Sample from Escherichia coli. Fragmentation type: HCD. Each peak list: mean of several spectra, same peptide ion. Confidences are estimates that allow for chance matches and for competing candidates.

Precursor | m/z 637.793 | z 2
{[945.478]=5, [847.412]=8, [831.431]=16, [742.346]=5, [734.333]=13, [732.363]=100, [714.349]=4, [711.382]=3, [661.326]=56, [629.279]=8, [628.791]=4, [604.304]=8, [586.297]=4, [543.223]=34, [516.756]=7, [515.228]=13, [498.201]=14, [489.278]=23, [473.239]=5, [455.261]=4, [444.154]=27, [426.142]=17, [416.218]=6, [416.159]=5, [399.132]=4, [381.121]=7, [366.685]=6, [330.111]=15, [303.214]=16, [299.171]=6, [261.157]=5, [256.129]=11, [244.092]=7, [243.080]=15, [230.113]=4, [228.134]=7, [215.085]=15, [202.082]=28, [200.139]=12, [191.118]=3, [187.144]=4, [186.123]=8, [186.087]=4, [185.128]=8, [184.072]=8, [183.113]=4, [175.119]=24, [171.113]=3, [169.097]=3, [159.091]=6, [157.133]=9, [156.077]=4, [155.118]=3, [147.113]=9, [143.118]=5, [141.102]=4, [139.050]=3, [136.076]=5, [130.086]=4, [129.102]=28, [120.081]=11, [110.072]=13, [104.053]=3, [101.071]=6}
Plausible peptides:
1. C[+39.9949]VSNVAGDGEKR 99%
Modifications: cyclised carbamidomethylation on C1 | Calculated mass: 1273.5721 Da | Source protein: Isoleucine--tRNA ligase (ileS, P00956) | Protein positions: 924-935 | Residues whose order the peaks leave open: C1-V2, G9-E10
Marked peaks: [(175.119, "y1"), (303.214, "y2"), (489.278, "y4"), (604.304, "y5"), (661.326, "y6"), (732.363, "y7"), (366.685, "y7++"), (831.431, "y8"), (416.218, "y8++"), (945.478, "y9"), (473.239, "y9++"), (516.756, "y10++"), (243.080, "b2"), (330.111, "b3"), (444.154, "b4"), (543.223, "b5"), (586.297, "y5-H2O"), (714.349, "y7-H2O"), (426.142, "b4-H2O"), (215.085, "a2"), (416.159, "a4"), (515.228, "a5"), (628.791, "p-H2O++"), (629.279, "p-NH3++"), (143.118, "internal-VA-CO"), (171.113, "internal-VA"), (184.072, "internal-SN-H2O"), (202.082, "internal-SN"), (228.134, "internal-VAG"), (244.092, "internal-AGD")]